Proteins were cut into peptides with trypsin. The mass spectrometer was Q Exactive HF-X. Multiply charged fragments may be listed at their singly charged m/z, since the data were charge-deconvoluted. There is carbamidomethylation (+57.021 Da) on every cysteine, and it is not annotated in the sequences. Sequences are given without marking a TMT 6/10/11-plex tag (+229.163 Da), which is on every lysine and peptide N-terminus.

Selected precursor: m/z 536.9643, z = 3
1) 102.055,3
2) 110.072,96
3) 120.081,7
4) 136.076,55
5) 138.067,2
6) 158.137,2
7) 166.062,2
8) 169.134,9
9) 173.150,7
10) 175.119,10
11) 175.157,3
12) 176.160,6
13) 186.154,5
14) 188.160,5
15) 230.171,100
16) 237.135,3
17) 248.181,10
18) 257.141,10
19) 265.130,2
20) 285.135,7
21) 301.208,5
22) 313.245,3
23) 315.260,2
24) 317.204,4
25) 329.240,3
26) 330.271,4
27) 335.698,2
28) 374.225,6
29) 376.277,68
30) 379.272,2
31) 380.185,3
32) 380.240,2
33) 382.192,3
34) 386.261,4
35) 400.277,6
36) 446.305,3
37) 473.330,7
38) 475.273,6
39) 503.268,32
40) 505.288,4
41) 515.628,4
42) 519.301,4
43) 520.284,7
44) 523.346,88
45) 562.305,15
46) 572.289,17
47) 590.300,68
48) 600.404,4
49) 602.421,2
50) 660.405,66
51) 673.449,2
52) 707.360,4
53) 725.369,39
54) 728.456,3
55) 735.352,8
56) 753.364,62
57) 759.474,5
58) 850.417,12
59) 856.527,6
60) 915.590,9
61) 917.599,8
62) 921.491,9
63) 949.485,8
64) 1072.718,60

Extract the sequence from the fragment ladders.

For precursor m/z 536.9643 and charge 3+: neutral mass 1607.871 Da.

y series read C-terminus first; origin at water plus a proton (19.018):
y1 376.277: +357.259 = K(+229.16)
y2 523.346: +147.069 = F
y3 660.405: +137.059 = H
y4 759.474: +99.069 = V
y5 856.527: +97.053 = P
Whole peptide (MH+) minus the last y ion: 752.35 = a gap (residues unknown)

From the N-terminus, the b series, with one proton (1.007) as its origin:
b1 317.204: +316.197 = S with the terminal +229.16
b2 374.225: +57.021 = G
b3 503.268: +129.043 = E
b4 590.300: +87.032 = S
b5 753.364: +163.064 = Y
b6 850.417: +97.053 = P
b7 949.485: +99.068 = V
The last b ion falls 641.38 short of MH+ minus water, which corresponds to a gap (residues unknown)

It matches SGESYPVHFK, which is 1607.871 Da by calculation.

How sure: very strong
Marked peaks:
ion	m/z
E immonium	102.055
H immonium	110.072
F immonium	120.081
Y immonium	136.076
tag ion	230.171
VH internal	237.135
HF-CO internal	257.141
HF internal	285.135
b1	317.204
b2	374.225
y1	376.277
y4++	380.240
a3	475.273
b3	503.268
y2	523.346
a4	562.305
b4-H2O	572.289
b4	590.300
y3	660.405
a5	725.369
b5-H2O	735.352
b5	753.364
y4	759.474
b6	850.417
y5	856.527
a7	921.491
b7	949.485